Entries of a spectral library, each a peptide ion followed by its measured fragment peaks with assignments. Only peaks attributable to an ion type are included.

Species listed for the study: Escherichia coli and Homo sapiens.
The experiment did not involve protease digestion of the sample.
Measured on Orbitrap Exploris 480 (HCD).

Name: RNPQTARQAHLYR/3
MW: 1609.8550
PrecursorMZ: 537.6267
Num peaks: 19
110.072 36 imm. H
112.087 9 imm. R-NH3
136.076 29 imm. Y
157.109 11 y(1)-H2O
175.119 45 y(1)
412.729 12 b(7)++
451.268 8 y(3)
531.626 18 prec-H2O+++
531.951 100 prec-NH3+++
572.291 11 b(10)-NH3++
580.803 24 b(10)++
588.329 8 y(4)
637.347 19 b(11)++
659.367 16 y(5)
670.859 34 y(11)++
718.879 33 b(12)++
727.889 24 y(12)++
728.385 25 y(12)++ M+1
787.422 17 y(6)
P(correct): 99%

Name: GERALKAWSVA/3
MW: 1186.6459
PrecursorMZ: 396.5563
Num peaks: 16
159.077 9 a(2)
159.092 100 imm. W
171.112 15 y(2)-H2O
189.124 7 y(2)
343.174 7 b(3)
354.711 19 b(7)-H2O++
363.715 10 b(7)++
414.212 8 b(4)
456.755 12 b(8)++
491.265 22 b(9)-H2O++
499.301 16 a(5)
500.272 24 b(9)++
527.296 42 b(5)
655.388 22 b(6)
726.422 20 b(7)
912.521 15 b(8)
P(correct): 99%